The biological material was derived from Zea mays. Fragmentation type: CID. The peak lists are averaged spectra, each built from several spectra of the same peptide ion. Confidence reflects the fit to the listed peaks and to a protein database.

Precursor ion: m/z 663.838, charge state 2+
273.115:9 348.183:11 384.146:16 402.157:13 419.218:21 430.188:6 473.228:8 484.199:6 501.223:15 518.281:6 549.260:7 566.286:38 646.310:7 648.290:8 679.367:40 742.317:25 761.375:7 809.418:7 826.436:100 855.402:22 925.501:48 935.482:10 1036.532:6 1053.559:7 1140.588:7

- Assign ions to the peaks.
  348.183,y3+
419.218,y4+
566.286,y5+
679.367,y6+
826.436,y7+
925.501,y8+
1053.559,y9+
1140.588,y10+
402.157,b4+
501.223,b5+
648.290,b6+
761.375,b7+
549.260,y5-NH3+
1036.532,y9-NH3+
518.281,y9-H2O++
384.146,b4-H2O+
484.199,b5-NH3+
473.228,a5+
273.115,int(ANS)
430.188,int(DSQV)

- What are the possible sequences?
  ADSQVFLFANSK
Conf.: 99%

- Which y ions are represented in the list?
  y3, y4, y5, y6, y7, y8, y9 and y10.